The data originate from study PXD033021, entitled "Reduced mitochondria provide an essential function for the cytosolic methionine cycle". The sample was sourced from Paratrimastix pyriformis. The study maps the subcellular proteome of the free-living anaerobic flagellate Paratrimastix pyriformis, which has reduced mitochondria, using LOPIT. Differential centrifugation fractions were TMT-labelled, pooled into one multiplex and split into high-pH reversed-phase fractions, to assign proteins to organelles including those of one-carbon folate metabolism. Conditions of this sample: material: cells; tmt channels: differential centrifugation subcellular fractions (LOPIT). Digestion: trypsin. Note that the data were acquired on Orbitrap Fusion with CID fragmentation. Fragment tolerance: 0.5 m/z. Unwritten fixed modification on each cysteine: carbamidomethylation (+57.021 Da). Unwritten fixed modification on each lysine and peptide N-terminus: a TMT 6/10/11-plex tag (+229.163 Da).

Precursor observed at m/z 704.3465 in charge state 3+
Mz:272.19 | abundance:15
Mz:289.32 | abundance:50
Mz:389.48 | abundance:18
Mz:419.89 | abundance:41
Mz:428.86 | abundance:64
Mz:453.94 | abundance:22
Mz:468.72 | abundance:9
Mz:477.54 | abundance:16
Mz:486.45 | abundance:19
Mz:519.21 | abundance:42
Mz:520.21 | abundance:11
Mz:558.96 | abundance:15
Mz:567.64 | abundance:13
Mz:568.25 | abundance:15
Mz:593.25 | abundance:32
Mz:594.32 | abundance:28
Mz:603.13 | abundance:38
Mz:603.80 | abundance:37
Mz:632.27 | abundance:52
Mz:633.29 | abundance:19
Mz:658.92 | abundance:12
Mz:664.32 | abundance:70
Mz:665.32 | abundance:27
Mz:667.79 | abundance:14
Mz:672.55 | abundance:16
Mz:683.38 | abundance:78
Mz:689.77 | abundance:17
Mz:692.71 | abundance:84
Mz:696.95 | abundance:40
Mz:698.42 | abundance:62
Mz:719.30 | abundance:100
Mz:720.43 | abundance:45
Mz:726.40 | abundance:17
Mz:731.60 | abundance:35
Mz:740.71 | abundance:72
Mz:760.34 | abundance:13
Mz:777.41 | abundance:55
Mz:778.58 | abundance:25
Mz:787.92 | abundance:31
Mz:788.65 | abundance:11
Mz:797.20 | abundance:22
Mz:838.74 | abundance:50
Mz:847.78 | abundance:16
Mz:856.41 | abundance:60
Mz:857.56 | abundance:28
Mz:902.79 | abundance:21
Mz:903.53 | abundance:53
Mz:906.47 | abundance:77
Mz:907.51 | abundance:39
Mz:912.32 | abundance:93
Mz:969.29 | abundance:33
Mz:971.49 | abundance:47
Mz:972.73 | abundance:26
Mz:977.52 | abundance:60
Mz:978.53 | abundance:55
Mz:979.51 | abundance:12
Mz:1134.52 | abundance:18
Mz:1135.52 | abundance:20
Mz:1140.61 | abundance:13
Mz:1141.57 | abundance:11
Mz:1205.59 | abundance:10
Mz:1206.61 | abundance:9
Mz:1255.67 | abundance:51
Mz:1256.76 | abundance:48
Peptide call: YAEALEAYDHSLTENR
Estimated probability: 0.99
Alternative assignments: none found
Mods: only the fixed ones
Monoisotopic mass: 2110.0170 Da
Precursor mass error: +0.3 ppm
Matched intensity: 69%
Bond coverage: 13 of 15
Organism: Paratrimastix pyriformis
Observed mass: 2110.018 Da
Fragment assignments: y2-NH3 (272.19); y2 (289.32); y7^2+ (428.86); b6^2+ (453.94); y8^2+ (486.45); y4 (519.21); y4 13C (520.21); y9-H2O^2+ (558.96); y9^2+ or y15-H2O^3+ (567.64); b3 (593.25); y10^2+ (603.13); y5 (632.27); y5 13C (633.29); y11-H2O^2+ (658.92); b4 (664.32); b4 13C (665.32); y11^2+ (667.79); b10^2+ (696.95); p-H2O^3+ (698.42); y6 (719.30); y6 13C (720.43); b11^2+ (740.71); y13^2+ or b5-NH3 (760.34); b5 (777.41); b5 13C (778.58); b12^2+ (797.20); b13^2+ (847.78); y7 (856.41); y7 13C (857.56); b6 (906.47); b6 13C (907.51); b14^2+ (912.32); b15^2+ (969.29); y8 (971.49); b7 (977.52); y9 (1134.52); b8 (1140.61); b8 13C (1141.57); y10 (1205.59); y10 13C (1206.61); b9 (1255.67); b9 13C (1256.76)